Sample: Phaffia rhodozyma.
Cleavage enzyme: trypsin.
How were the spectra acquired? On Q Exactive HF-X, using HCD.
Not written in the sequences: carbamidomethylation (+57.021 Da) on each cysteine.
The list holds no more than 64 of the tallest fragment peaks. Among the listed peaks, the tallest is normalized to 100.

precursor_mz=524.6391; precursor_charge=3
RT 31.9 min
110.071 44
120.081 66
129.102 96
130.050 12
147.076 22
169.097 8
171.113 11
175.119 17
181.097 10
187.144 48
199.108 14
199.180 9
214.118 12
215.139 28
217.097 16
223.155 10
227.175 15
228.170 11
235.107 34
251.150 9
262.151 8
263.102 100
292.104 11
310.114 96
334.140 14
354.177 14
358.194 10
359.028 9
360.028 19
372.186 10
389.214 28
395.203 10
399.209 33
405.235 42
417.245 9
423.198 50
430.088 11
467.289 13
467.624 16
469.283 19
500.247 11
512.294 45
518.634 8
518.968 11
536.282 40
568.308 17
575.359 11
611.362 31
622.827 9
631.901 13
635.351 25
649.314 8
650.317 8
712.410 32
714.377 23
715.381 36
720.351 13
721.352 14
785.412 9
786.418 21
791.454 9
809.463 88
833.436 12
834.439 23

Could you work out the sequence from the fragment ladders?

With a charge of 3+, the precursor at m/z 524.6391 amounts to 1570.895 Da as a neutral molecule.

The y ladder begins at 19.018 (water plus a proton) and is read from the C-terminus:
y1 175.119: +156.101 = R
y2 262.151: +87.032 = S
y3 399.209: +137.058 = H
y4 512.294: +113.085 = L/I
y5 611.362: +99.068 = V
y6 712.410: +101.048 = T
y7 809.463: +97.053 = P
End of the y ladder to MH+: 762.44 = a gap of unknown composition

Here is the b series, read from the N-terminus and starting from a proton (1.007):
b ion 310.114: +309.107 = a gap of unknown composition
b ion 423.198: +113.084 = L/I
b ion 536.282: +113.084 = L/I
b ion 635.351: +99.069 = V

b 635.351 plus y 809.463 differs from the neutral mass plus two protons by 128.10 = K

So far the sequence reads [309.107 Da]LLVKPTVLHSR, with masses in place of the unread parts. Each L may be isoleucine.

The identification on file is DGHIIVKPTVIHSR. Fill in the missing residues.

- DGH: calculated 309.107, observed 309.107
The whole peptide comes to 1570.894 Da, against 1570.895 measured.

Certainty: 99%
Peak labels: immonium H (110.071) | int(PT-CO) (171.113) | y(1) (175.119) | int(PT-H2O) (181.097) | int(PT) (199.108) | int(II-CO) (199.180) | int(HI-CO) (223.155) | int(II) (227.175) | int(VK) (228.170) | int(HI) (251.150) | y(2) (262.151) | b(3)-H2O (292.104) | b(3) (310.114) | a(4) (395.203) | y(3) (399.209) | y(7)^2 (405.235) | b(4) (423.198) | y(12)^3 (467.289) | y(12)^3+i (467.624) | y(8)^2 (469.283) | y(4) (512.294) | parent-H2O^3 (518.634) | parent-NH3^3 (518.968) | b(5) (536.282) | y(10)^2 (575.359) | y(5) (611.362) | y(11)^2 (631.901) | b(6) (635.351) | y(6) (712.410) | y(7)-H2O (791.454) | y(7) (809.463)